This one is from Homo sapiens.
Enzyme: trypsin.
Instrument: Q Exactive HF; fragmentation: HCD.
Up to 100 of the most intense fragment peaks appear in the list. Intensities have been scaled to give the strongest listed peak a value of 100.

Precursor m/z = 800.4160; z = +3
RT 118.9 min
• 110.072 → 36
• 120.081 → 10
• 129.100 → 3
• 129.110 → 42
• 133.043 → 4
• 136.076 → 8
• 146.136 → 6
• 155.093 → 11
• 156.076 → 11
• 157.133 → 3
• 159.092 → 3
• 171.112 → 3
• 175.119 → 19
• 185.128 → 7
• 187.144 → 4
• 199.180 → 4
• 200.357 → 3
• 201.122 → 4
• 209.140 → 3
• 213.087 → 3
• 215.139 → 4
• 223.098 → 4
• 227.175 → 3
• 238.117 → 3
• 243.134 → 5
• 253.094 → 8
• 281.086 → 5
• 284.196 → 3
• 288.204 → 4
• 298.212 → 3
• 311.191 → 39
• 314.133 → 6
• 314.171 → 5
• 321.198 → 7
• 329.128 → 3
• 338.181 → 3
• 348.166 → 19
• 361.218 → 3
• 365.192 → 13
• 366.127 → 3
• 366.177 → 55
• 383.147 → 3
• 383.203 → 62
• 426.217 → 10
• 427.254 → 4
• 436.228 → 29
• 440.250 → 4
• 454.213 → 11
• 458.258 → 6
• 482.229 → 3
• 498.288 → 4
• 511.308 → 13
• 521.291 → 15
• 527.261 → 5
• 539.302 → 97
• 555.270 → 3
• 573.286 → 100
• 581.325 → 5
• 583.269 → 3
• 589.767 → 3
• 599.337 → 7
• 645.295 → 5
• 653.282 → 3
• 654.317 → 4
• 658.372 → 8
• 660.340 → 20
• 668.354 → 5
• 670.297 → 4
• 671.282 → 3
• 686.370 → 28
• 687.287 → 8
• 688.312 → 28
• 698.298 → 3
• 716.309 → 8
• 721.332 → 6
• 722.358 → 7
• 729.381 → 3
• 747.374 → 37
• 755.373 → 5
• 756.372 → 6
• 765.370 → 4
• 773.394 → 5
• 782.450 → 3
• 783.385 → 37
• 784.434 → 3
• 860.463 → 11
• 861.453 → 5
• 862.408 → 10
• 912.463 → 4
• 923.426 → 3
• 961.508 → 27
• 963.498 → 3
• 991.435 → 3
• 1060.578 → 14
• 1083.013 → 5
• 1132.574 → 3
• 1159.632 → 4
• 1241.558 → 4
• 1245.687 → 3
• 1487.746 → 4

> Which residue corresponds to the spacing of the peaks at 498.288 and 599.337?
The gap equals 101.049 and corresponds to threonine (T), which has a residue mass of 101.048.

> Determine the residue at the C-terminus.
Residue: arginine (R).

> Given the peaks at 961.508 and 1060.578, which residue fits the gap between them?
The separation is 99.070, consistent with valine (V) at residue mass 99.068.

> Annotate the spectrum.
m/z 175.119: y(1)
m/z 361.218: y(3)
m/z 660.340: y(6)
m/z 747.374: y(7)
m/z 860.463: y(8)
m/z 961.508: y(9)
m/z 1060.578: y(10)
m/z 1159.632: y(11)
m/z 1487.746: y(14)
m/z 185.128: b(2)
m/z 298.212: b(3)
m/z 427.254: b(4)
m/z 498.288: b(5)
m/z 599.337: b(6)
m/z 912.463: b(9)
m/z 581.325: b(6)-H2O
m/z 157.133: a(2)
m/z 133.043: C(cam) immonium

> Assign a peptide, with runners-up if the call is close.
ALLEATPDTPAC(cam)VVTLSGNQSVR
Est. probability: 99%
Could also be: -